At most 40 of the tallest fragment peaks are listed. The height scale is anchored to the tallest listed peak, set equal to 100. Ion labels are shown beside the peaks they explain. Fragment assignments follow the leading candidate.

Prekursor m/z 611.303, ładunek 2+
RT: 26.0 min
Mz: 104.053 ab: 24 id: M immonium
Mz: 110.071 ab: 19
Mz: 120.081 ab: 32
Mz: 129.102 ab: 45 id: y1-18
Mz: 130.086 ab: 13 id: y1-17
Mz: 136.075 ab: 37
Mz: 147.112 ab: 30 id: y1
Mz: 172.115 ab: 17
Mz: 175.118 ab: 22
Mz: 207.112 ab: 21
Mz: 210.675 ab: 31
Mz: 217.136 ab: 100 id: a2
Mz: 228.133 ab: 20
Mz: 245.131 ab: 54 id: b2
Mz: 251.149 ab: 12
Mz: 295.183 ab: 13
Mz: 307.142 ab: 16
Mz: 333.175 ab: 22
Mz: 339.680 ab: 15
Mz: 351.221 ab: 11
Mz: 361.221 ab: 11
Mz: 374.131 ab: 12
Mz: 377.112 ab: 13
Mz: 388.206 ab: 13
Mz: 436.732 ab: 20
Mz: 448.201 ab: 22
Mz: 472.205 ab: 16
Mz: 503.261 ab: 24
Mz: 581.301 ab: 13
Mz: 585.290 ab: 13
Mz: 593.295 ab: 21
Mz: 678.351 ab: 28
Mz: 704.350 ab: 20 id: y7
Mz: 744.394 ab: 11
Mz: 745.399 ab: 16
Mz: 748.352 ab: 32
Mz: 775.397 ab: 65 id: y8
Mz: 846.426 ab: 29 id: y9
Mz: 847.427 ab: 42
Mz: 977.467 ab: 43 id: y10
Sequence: MIMAASGEQVGK - probable, 90%
PTMs: none; Chemical formula: C50H88N14O17S2; Calculated monoisotopic mass: 1220.5893 Da; Bond coverage: 5 of 11; Residues the ladder does not order: M1-I2, S6-G11

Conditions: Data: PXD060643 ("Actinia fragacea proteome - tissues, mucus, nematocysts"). The origin of the sample is Actinia fragacea. Sample details: extract: SDT buffer protein extract, trypsin digest. Peptides were generated by digestion with trypsin. Instrument: Q Exactive HF.